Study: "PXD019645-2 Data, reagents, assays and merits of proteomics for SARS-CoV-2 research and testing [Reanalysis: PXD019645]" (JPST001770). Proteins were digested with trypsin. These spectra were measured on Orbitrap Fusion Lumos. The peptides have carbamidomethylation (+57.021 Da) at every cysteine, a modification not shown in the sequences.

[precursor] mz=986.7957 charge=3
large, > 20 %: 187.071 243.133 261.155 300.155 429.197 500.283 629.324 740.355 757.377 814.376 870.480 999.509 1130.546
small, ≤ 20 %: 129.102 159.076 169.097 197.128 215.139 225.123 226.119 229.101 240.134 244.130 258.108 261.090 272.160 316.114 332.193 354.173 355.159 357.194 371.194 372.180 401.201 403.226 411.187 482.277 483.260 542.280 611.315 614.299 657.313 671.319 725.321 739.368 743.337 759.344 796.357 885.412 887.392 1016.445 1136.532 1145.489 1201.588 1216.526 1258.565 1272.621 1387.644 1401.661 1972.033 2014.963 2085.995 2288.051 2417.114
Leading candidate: GEIEIESDAPMKEQEAAMEIQEPAANK (confidence 0.99)
Modified residues: none
Elemental formula: C123H200N32O48S2
Calculated monoisotopic mass: 2957.3634 Da
Precursor mass error: +0.6 ppm
Share of listed intensity explained: 79%
Backbone bonds with an ion: 18 of 26
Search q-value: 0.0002
Neutral mass: 2957.365 Da
Stretches of unproven order: G1-E2, S7-D8, P10-Q14, E19-I20, N26-K27
Fragment matches:
y5: 500.283
b4: 429.197
int. EI: 243.133
b3: 300.155
b2: 187.071
y9: 999.509
y6: 629.324
y10: 1130.546
y2: 261.155
y7: 757.377
y6-H2O: 611.315
y11: 1201.588
y1-H2O: 129.102
y16-NH3^2: 885.412
int. PMK: 357.194
int. PMKEQE: 743.337
y3: 332.193
int. EI-CO: 215.139
int. PAAN: 354.173
int. EQ: 258.108
y12: 1272.621
y18: 2014.963
int. QEP: 355.159
y5-NH3: 483.260
int. PAA: 240.134
int. ME: 261.090
a4: 401.201
b5: 542.280
a2: 159.076
b4-H2O: 411.187
int. EI-H2O: 225.123
y2-NH3: 244.130
y22: 2417.114
int. AP: 169.097
y4: 403.226
int. PMKEQ: 614.299
a3: 272.160
int. EIQ: 371.194
b6: 671.319
y19: 2085.995
int. PM: 229.101
y13: 1401.661
y7-H2O: 739.368
y21: 2288.051